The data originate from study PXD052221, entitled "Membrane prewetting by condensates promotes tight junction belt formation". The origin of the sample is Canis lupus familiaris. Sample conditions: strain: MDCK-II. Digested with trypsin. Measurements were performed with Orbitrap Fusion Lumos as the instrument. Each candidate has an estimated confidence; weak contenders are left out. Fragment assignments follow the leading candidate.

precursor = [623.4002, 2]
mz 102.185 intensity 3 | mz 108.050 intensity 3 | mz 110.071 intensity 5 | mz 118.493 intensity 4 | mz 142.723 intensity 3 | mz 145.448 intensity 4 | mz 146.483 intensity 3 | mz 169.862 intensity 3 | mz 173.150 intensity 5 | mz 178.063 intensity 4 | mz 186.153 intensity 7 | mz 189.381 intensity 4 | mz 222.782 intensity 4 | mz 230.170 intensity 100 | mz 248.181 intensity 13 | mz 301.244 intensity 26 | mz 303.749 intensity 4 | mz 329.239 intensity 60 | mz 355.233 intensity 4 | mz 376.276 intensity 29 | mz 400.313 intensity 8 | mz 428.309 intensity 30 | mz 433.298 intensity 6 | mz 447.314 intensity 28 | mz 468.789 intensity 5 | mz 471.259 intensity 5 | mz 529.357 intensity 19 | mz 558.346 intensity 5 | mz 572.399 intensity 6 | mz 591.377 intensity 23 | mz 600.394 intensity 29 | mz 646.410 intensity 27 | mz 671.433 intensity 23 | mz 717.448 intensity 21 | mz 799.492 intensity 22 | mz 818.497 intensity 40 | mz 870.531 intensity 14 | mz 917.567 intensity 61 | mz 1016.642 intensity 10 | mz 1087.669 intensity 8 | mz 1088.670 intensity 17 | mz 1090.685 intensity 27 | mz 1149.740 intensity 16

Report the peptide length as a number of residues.
It has 8 residues.

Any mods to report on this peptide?
Yep: a TMT 6/10/11-plex tag on the N-terminus and a TMT 6/10/11-plex tag on K8.

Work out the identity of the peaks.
{"y1": 376.276, "y2": 447.314, "y4": 646.410, "y5": 717.448, "y6": 818.497, "y7": 917.567, "b1": 329.239, "b2": 428.309, "b3": 529.357, "b4": 600.394, "b5": 671.433, "b6": 799.492, "b7": 870.531, "y3-NH3": 558.346, "a1": 301.244, "a2": 400.313, "a4": 572.399, "whole tag": 230.170}

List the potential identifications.
[TMT6plex]-VVTAAQAK[TMT6plex]
Assignment confidence: 99%

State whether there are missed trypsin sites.
Missed sites: 0.

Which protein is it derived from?
Inosine-5'-monophosphate dehydrogenase (IMPDH1, A0A8P0NQW4), residues 553 to 560 (shared; other genes: 2).

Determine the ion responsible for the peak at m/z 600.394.
You are looking at b4 at m/z 600.394, which corresponds to the first 4 residues (VVTA), charge 1+.